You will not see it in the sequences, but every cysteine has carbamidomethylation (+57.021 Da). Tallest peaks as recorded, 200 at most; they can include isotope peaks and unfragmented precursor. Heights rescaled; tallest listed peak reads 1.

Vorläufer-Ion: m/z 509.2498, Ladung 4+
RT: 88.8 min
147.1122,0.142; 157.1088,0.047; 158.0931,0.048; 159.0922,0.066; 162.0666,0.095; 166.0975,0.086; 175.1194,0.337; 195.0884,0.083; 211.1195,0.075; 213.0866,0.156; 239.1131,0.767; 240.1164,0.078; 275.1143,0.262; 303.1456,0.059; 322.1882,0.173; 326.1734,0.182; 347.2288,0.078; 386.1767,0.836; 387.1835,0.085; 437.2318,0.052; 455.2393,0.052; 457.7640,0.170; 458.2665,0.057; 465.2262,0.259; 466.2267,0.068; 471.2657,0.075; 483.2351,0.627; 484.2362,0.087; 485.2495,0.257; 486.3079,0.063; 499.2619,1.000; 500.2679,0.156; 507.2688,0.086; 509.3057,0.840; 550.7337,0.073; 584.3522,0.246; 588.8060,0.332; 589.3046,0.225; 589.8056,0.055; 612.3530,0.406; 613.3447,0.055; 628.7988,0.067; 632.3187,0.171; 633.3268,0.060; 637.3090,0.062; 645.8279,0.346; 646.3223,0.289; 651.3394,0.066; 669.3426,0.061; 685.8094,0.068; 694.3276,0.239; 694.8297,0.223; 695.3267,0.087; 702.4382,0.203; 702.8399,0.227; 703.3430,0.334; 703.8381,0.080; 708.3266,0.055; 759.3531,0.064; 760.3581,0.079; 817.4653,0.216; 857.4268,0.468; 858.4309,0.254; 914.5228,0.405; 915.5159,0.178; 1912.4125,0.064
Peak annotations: 175.1194 [y1] | 322.1882 [y2] | 485.2495 [y3] | 632.3187 [y4] | 857.4268 [y6] | 507.2688 [y7(2+)] | 588.8060 [y8(2+)] | 645.8279 [y9(2+)] | 702.8399 [y10(2+)] | 239.1131 [b2] | 483.2351 [b4] | 157.1088 [y1-H2O] | 158.0931 [y1-NH3] | 637.3090 [y9-NH3(2+)] | 694.3276 [y10-NH3(2+)] | 465.2262 [b4-H2O] | 628.7988 [b10-H2O(2+)] | 211.1195 [a2] | 455.2393 [a4] | 240.1164 [b2 iso1] | 466.2267 [b4-H2O iso1] | 484.2362 [b4 iso1] | 589.3046 [y8(2+) iso1] | 589.8056 [y8(2+) iso2] | 633.3268 [y4 iso1] | 694.8297 [y10-NH3(2+) iso1] | 695.3267 [y10-NH3(2+) iso2] | 703.3430 [y10(2+) iso1] | 703.8381 [y10(2+) iso2] | 858.4309 [y6 iso1]
Possible sequences:
  HTPFFNNYRPQFYFR	high, 99%
Modifications: none
Monoisotopic mass: 2032.9696 Da
Intensity explained: 47%
Bonds covered: 11 of 14
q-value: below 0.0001
Organism: Streptococcus mutans
Observed mass: 2032.970 Da

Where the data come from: Taxon: Streptococcus mutans serotype C. Conditions of this sample: material: cytoplasmic membrane; medium: Terleckyj defined medium; genotype: srtA deletion. Peptides were produced with trypsin as the protease. The spectra were recorded on Q Exactive HF.